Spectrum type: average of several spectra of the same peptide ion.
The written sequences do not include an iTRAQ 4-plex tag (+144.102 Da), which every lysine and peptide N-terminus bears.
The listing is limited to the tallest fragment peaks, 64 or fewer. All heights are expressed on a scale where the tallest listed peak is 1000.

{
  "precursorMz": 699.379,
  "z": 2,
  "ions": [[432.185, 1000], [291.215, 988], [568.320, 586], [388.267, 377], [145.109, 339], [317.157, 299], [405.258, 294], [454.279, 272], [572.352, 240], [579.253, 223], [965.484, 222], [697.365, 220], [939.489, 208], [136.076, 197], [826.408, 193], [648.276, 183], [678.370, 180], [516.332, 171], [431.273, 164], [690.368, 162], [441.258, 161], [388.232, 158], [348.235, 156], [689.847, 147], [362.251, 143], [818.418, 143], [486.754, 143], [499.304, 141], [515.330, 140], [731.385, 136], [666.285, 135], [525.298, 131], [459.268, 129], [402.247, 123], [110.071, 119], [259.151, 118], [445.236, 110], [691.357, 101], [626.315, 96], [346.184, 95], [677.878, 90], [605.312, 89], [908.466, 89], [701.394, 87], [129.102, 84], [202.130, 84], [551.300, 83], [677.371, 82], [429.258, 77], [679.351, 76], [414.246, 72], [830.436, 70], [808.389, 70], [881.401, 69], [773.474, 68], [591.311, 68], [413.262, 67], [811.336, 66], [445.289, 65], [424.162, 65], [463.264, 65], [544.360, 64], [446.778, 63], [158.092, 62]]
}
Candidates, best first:
* NSIIEENYK [high]
Chemical formula: C56[13C]6H100N14[15N]2O20; Monoisotopic mass: 1396.7442 Da; Explained intensity: 41%; Bond coverage: 8 of 8
Annotated peaks:
m/z 291.215: y1
m/z 454.279: y2
m/z 568.320: y3
m/z 697.365: y4
m/z 826.408: y5
m/z 939.489: y6
m/z 259.151: b1
m/z 346.184: b2
m/z 459.268: b3
m/z 572.352: b4
m/z 701.394: b5
m/z 830.436: b6
m/z 551.300: y3-NH3
m/z 679.351: y4-H2O
m/z 808.389: y5-H2O
m/z 441.258: b3-H2O
m/z 431.273: a3
m/z 544.360: a4
m/z 690.368: parent-H2O++
m/z 136.076: imm. Y
m/z 145.109: intact tag

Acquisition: The sample comes from Plasmodium falciparum. Fragmentation was done with HCD.